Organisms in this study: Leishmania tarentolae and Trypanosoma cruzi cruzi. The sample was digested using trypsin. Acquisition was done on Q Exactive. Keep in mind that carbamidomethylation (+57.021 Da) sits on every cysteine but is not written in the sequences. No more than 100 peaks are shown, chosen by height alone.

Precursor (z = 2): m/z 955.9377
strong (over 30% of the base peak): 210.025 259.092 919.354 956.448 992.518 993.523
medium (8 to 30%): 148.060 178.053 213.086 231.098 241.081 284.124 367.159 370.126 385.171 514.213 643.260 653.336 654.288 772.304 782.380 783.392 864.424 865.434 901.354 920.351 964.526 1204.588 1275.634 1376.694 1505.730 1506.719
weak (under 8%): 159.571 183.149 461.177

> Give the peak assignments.
148.060 y(1), 213.086 PD internal, 231.098 TE internal, 259.092 y(2)-H2O, 284.124 PDA internal, 385.171 PDAT internal, 514.213 PDATE internal, 643.260 PDATEE internal, 653.336 b(6), 654.288 PPSGWE internal, 782.380 b(7), 901.354 y(8)-H2O, 919.354 y(8), 920.351 y(8) iso1, 964.526 a(9), 992.518 b(9), 993.523 b(9) iso1, 1204.588 b(11), 1275.634 b(12), 1376.694 b(13), 1505.730 b(14)

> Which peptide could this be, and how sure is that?
KPPSGWEPIPDATEEEE (almost certain, 99%)

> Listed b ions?
b6, b7, b9, b11, b12, b13 and b14.

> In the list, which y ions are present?
y1 and y8.

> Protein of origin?
Uncharacterized protein (C3747_258g38, A0A2V2VPI7, Trypanosoma cruzi), residues 164 to 180; the same sequence is also encoded elsewhere (other genes: 1).